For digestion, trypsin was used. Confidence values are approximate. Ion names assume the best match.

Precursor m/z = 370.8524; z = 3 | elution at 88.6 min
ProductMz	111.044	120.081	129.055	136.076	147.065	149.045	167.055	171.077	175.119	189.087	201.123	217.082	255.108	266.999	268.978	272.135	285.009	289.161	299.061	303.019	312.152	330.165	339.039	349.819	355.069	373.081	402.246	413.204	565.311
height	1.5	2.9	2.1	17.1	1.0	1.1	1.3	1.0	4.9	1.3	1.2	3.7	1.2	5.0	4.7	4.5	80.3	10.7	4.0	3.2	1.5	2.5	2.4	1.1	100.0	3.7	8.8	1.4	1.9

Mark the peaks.
y1 (175.119); y2 (289.161); y3 (402.246); y4 (565.311); b2 (217.082); b3 (330.165); y2-17 (272.135); b3-18 (312.152); b4-18 (413.204); a2 (189.087); imm(Y) (136.076)

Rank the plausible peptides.
TDLTDYLNR [99%]

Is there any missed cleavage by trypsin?
None were missed.